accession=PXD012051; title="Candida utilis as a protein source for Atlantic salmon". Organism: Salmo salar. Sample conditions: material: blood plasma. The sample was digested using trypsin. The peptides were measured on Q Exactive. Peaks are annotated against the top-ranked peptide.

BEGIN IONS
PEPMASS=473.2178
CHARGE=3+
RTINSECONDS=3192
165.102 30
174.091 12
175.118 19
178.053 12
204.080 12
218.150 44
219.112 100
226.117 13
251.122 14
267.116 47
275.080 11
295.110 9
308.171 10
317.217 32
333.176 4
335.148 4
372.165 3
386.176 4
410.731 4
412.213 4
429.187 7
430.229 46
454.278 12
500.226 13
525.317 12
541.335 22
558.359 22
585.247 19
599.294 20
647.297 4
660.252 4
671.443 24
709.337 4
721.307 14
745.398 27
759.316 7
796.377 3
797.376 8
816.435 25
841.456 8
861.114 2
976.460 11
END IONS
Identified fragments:
m/z 218.150: y2 +AK
m/z 317.217: y3 +V
m/z 454.278: y4 +H
m/z 525.317: y5 +A
m/z 745.398: y7 +GY
m/z 816.435: y8 +A
m/z 976.460: y9 +C(cam)
m/z 295.110: b2 +YM
m/z 267.116: a2
m/z 308.171: int(AHV)
m/z 372.165: int(YAH)
m/z 429.187: int(GYAH)
Peptide: YMFC(cam)AGYAHVAK (99%)
Chemical formula: C65H92N16O16S2 | Theoretical neutral mass: 1416.6319 Da | Precursor error: -0.2 ppm | Matched intensity: 34% | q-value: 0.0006 | Protein: Coagulation factor IX (f9a, A0A1S3STQ4) | Protein's organism: Salmo salar | Order taken from the database: Y1-M2, G6-Y7, A11-K12